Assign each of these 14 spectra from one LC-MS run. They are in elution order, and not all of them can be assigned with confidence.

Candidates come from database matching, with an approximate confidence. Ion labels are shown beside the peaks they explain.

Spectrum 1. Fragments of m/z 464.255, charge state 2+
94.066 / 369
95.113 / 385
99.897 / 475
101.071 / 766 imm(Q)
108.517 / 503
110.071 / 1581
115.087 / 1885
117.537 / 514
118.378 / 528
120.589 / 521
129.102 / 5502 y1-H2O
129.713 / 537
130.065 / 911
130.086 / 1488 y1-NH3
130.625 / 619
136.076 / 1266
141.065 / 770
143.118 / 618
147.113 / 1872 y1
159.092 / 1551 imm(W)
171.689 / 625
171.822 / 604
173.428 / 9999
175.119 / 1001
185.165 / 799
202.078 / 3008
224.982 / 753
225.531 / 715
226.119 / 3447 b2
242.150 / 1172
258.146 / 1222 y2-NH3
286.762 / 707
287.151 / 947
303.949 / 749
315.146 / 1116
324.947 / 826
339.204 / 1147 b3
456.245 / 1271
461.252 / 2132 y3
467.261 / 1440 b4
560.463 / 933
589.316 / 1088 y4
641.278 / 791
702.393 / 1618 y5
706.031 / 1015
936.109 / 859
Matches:
#1 PQIQWQK, 95%
Calculated monoisotopic mass: 926.4974 Da; Backbone bonds with an ion: 4 of 6; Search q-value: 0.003; Neutral mass: 926.495 Da; Order taken from the database: P1-Q2, W5-Q6

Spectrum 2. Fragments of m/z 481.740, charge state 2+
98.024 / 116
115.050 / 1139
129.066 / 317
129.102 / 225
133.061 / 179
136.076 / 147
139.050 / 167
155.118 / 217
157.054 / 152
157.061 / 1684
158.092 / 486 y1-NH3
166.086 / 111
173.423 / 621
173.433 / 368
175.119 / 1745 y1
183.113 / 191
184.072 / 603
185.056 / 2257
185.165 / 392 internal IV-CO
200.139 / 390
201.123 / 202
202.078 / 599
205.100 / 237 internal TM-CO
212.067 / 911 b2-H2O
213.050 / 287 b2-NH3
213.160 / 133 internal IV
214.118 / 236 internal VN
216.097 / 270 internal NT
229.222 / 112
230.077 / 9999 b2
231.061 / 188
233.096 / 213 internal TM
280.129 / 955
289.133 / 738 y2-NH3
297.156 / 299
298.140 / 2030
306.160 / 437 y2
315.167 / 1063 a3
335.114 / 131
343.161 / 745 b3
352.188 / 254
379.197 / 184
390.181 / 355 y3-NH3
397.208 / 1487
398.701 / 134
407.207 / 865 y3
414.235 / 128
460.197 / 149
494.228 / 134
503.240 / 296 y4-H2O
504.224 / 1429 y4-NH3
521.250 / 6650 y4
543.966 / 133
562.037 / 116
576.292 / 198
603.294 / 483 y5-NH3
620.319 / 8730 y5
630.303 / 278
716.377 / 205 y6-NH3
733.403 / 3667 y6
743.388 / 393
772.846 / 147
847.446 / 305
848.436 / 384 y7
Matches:
#1 NN[Deamidated]IVNTMR, 55%
#2 N[Deamidated]NIVNTMR, 45%
Neutral mass: 961.465 Da

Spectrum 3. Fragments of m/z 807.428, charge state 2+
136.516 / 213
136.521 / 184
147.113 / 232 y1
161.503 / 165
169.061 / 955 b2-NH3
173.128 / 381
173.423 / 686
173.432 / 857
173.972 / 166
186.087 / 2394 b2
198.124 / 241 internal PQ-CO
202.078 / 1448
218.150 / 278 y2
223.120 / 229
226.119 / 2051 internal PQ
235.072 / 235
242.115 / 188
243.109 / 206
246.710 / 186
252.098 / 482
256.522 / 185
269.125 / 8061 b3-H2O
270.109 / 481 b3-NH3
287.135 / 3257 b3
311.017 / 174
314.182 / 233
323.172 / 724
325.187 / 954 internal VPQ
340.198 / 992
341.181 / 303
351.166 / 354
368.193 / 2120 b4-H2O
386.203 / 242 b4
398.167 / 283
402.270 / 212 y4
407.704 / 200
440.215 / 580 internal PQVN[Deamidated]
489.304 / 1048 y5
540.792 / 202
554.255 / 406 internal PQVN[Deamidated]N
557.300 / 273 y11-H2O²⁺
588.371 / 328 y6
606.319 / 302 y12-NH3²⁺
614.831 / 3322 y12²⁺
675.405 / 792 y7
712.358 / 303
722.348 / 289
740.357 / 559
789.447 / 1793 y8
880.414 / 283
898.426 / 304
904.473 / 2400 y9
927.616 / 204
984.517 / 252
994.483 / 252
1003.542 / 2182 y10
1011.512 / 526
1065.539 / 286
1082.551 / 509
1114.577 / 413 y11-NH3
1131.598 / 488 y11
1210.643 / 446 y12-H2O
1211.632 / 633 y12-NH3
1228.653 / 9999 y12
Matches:
#1 GQTVPQVN[Deamidated]NSVSALAK, 98%
Calculated monoisotopic mass: 1612.8420 Da; Backbone bonds with an ion: 13 of 15; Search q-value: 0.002; Neutral mass: 1612.841 Da; Order taken from the database: G1-Q2, A13-L14

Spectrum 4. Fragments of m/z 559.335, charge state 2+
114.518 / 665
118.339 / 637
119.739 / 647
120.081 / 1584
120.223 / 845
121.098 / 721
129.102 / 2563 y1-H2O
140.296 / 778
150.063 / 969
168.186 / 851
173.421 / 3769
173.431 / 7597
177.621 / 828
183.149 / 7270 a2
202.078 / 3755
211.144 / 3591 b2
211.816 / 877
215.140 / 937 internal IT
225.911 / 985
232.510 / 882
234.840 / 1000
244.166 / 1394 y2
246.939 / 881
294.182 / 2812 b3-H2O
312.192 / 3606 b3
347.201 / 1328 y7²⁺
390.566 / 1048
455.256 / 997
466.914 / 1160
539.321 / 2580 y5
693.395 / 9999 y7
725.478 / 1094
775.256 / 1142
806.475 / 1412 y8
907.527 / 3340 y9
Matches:
#1 PITLPGPPTPK, 99%
Calculated monoisotopic mass: 1116.6543 Da; Backbone bonds with an ion: 5 of 10; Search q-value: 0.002; Neutral mass: 1116.655 Da; Order taken from the database: P1-I2, P5-G6, P7-T9, P10-K11

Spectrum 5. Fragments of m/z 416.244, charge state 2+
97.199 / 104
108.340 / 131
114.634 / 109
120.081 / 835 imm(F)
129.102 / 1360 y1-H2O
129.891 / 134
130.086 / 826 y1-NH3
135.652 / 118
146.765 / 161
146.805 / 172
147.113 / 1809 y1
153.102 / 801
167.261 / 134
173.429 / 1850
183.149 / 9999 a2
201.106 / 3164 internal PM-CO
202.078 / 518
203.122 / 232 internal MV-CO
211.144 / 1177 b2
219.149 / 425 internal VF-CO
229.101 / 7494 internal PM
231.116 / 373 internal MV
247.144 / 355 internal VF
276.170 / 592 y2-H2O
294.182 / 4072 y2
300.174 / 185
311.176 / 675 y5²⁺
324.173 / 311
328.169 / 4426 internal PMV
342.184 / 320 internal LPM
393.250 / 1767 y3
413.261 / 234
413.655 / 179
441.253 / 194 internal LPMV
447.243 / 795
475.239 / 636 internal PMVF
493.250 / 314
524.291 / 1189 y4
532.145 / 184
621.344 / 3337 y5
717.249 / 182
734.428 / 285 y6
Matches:
#1 PLPMVFK, 99%
Calculated monoisotopic mass: 830.4724 Da; Backbone bonds with an ion: 6 of 6; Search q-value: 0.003; Neutral mass: 830.473 Da; Order taken from the database: none

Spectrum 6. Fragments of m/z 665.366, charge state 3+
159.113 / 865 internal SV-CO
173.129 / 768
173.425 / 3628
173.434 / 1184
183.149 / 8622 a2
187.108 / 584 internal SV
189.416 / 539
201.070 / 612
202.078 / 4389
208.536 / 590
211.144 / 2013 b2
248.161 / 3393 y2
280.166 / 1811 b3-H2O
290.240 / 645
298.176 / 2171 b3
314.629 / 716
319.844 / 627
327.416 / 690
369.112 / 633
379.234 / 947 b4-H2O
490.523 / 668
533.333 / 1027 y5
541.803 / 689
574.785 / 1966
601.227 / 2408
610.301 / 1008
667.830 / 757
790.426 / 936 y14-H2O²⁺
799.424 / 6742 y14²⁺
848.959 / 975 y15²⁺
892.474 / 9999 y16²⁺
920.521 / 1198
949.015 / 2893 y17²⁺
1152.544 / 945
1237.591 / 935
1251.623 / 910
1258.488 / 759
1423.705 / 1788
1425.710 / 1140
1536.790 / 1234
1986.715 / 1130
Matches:
#1 PISVPERPEDLEVTAITK, 90%
Calculated monoisotopic mass: 1993.0732 Da; Backbone bonds with an ion: 6 of 17; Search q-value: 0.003; Neutral mass: 1993.076 Da; Order taken from the database: P5-V13, T14-I16, T17-K18

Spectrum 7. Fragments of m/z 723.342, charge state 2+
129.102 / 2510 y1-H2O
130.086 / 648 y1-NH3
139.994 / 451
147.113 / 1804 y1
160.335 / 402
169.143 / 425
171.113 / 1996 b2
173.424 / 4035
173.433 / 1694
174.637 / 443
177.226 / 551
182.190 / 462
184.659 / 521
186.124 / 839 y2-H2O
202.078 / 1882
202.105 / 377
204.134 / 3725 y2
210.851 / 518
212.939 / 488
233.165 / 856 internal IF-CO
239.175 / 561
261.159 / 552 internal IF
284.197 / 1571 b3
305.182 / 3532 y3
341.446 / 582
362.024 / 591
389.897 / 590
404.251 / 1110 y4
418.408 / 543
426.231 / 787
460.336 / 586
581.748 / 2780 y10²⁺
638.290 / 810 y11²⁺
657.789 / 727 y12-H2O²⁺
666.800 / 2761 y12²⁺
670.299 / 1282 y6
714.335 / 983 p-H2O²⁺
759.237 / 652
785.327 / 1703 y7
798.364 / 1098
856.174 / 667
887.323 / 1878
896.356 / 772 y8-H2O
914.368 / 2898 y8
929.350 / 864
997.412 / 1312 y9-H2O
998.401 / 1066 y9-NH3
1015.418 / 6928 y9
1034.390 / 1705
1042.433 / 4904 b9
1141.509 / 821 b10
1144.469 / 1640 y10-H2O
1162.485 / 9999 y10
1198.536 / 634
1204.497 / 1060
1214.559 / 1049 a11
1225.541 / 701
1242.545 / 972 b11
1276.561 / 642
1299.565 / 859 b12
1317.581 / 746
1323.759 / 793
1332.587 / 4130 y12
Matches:
#1 IGIFTEDEDVTGK and a sodium ion in place of a proton (+21.982 Da), position not fixed by the fragments, 90%
Neutral mass: 1444.669 Da

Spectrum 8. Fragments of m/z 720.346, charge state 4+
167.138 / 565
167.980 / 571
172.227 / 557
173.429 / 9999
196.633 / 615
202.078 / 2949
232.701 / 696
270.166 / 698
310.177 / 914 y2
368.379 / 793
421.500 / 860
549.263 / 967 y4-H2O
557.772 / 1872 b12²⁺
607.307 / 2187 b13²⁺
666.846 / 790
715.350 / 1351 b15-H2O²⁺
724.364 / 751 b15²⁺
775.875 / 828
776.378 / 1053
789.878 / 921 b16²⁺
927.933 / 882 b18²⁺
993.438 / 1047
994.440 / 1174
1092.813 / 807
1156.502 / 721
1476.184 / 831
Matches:
#1 RRGAAAEGGSSNVFSMFEQSQIQEYK with an M+1 precursor, 60%
#2 other, 40%
Neutral mass: 2877.355 Da (M+1 peak)

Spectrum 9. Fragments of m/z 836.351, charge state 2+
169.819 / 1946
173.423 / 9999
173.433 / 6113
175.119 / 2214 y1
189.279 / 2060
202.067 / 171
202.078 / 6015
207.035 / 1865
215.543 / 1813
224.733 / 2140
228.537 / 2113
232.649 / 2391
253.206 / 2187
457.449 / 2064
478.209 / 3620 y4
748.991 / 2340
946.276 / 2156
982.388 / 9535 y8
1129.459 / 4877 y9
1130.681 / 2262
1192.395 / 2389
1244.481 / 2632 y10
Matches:
#1 EQGLDFPEYDGMDR, 90%
Calculated monoisotopic mass: 1670.6883 Da; Backbone bonds with an ion: 5 of 13; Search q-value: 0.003; Neutral mass: 1670.687 Da; Order taken from the database: E1-L4, P7-D10, G11-D13

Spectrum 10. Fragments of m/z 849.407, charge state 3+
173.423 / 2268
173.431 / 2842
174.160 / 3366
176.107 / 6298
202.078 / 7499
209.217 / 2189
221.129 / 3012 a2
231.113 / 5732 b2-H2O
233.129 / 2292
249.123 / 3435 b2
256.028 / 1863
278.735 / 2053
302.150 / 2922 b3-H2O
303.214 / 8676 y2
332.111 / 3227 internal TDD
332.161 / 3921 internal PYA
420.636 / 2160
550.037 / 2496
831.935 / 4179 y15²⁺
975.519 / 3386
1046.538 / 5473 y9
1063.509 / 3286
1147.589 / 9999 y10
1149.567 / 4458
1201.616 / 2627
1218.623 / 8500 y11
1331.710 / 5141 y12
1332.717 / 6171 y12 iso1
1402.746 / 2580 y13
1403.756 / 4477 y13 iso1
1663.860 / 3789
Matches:
#1 FTATTDDMPYALATANAQIMDKR with an M+1 precursor, 90%
Calculated monoisotopic mass: 2544.1989 Da; Backbone bonds with an ion: 8 of 22; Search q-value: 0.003; Neutral mass: 2545.199 Da (M+1 peak); Order taken from the database: F1-T2, A3-M8, P9-Y10, A15-D21, K22-R23

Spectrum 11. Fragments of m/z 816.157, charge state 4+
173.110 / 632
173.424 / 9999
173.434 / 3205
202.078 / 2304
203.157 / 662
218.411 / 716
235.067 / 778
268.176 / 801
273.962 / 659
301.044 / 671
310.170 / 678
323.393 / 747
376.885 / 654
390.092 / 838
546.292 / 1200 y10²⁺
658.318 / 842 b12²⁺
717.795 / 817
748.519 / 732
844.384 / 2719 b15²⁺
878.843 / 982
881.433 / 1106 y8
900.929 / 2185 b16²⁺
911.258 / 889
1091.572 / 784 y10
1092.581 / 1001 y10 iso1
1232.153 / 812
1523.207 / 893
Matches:
#1 KEADPNKM[Oxidation]QGSLEDQIIAANPLLESYGNAK with an M+1 precursor, 40%
#2 KEADP[Oxidation]NKMQGSLEDQIIAANPLLESYGNAK with an M+1 precursor, 15%
#3 other, 45%
Neutral mass: 3260.599 Da (M+1 peak)

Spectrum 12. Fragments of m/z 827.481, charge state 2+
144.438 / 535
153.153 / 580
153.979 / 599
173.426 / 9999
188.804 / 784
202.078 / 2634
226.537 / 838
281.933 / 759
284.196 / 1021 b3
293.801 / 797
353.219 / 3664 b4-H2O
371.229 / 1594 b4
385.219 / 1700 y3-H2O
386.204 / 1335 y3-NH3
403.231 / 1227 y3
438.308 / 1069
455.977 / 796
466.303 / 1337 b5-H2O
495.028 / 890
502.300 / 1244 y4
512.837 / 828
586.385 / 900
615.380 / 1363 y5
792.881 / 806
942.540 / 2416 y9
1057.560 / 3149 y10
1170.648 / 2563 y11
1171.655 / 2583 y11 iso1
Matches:
#1 LGISILN[Deamidated]GGNVLVQQK, 90%
Calculated monoisotopic mass: 1652.9461 Da; Backbone bonds with an ion: 8 of 15; Neutral mass: 1652.947 Da; Order taken from the database: L1-I3, G8-V11, Q14-K16

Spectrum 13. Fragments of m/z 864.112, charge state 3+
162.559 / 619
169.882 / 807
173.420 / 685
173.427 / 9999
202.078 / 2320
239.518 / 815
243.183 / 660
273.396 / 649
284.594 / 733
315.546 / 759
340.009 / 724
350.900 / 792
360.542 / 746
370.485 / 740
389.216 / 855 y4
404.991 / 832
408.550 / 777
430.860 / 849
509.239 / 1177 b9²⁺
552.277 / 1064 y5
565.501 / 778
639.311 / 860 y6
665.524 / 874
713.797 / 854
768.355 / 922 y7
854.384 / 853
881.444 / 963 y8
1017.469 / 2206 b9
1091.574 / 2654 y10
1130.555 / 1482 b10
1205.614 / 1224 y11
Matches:
#1 KMQGSLEDQIIAANPLLESYGNAK, 90%
Calculated monoisotopic mass: 2589.3109 Da; Backbone bonds with an ion: 9 of 23; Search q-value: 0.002; Neutral mass: 2589.314 Da; Order taken from the database: K1-Q9, I11-A13, P15-L16, G21-K24

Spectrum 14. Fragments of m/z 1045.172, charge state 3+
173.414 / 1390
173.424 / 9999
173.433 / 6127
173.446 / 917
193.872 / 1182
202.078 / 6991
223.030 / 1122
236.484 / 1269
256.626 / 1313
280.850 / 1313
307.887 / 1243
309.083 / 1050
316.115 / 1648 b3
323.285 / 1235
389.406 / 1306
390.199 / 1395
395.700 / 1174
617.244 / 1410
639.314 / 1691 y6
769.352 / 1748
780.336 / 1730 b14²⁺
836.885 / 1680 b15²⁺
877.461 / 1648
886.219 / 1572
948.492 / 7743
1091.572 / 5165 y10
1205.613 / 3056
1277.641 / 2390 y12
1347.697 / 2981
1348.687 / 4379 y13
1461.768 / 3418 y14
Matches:
#1 EADPNKM[Oxidation]QGSLEDQIIAAN[Deamidated]PLLESYGNAK, 50%
#2 EADP[Oxidation]NKMQGSLEDQIIAAN[Deamidated]PLLESYGNAK, 20%
#3 other, 30%
Neutral mass: 3132.494 Da

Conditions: Salmon, beef fat and beetroot were mixed in 20% steps (21 mixtures), cooked repeatedly in ceramic vessels and the charred foodcrust was sampled after the 1st, 5th and 9th cooking and after 52 days of burial. Proteomics tested how well the recovered proteins reflect the food input. This deposit holds a few food reference runs and a foodcrust run. The peptides result from digestion with trypsin. Acquired on Orbitrap Fusion with HCD.